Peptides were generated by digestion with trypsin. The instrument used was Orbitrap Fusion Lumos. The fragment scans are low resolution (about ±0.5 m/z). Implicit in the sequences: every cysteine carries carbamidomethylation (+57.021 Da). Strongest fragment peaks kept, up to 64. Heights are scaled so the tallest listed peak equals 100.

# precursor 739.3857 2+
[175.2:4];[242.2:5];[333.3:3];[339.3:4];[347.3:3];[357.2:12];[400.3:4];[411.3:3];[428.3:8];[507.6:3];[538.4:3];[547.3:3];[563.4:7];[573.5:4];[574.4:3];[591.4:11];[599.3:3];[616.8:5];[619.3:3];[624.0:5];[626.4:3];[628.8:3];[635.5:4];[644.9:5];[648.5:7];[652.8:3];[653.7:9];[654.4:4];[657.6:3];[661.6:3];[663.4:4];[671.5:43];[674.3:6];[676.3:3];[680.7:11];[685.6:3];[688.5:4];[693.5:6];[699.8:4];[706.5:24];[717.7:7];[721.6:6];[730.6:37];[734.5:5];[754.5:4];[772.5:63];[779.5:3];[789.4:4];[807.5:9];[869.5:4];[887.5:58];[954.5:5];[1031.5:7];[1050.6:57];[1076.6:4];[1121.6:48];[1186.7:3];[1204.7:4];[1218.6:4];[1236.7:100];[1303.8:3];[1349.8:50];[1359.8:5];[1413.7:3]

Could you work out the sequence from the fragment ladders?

The precursor at m/z 739.3857, charge 2+, has a neutral mass of 1476.757 Da.

y series from the C-terminal end, starting value H2O + H+ (19.018):
y1 175.2: +156.2 = R
y? 671.5: +496.3 = an unresolved gap
y? 772.5: +101.0 = T
y? 887.5: +115.0 = D
y? 1050.6: +163.1 = Y
y? 1121.6: +71.0 = A
y? 1236.7: +115.1 = D
y? 1349.8: +113.1 = L/I
Mass difference, last y ion to MH+: 128.0 = K/Q

b series from the N-terminal end, starting value H+ (1.007):
b2 242.2: +241.2 = a gap that may be K/Q + L/I (this step gives no order)
b3 357.2: +115.0 = D
b4 428.3: +71.1 = A
b5 591.4: +163.1 = Y
b6 706.5: +115.1 = D
b7 807.5: +101.0 = T
b? 1076.6: +269.1 = a gap that may be L/I + R (this step gives no order)
b? 1204.7: +128.1 = K/Q
b? 1303.8: +99.1 = V
The gap from the last b ion to the whole peptide (MH+, less water) is 156.0, which corresponds to R

These steps get as far as (K/Q)LDAYDT[gap 269.1](K/Q)VR, leaving the gaps open. Mass does not tell L from I, so L stands for either.

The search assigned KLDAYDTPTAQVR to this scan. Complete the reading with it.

The gap of 269.1 is PTA, calculated 269.138.
Calculated mass 1476.757 Da; observed 1476.757 Da.

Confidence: 99%
Annotation: 175.2 -> y1, 242.2 -> b2, 339.3 -> b3-H2O, 357.2 -> b3, 400.3 -> a4, 411.3 -> b4-NH3, 428.3 -> b4, 563.4 -> a5, 573.5 -> b5-H2O, 591.4 -> b5, 654.4 -> y6-NH3, 671.5 -> y6, 688.5 -> b6-H2O, 706.5 -> b6, 730.6 -> prec-H2O^2, 754.5 -> y7-H2O, 772.5 -> y7, 779.5 -> a7, 789.4 -> b7-H2O, 807.5 -> b7, 869.5 -> y8-H2O, 887.5 -> y8, 1050.6 -> y9, 1076.6 -> b10, 1121.6 -> y10, 1186.7 -> b11-H2O, 1204.7 -> b11, 1218.6 -> y11-H2O, 1236.7 -> y11, 1303.8 -> b12, 1349.8 -> y12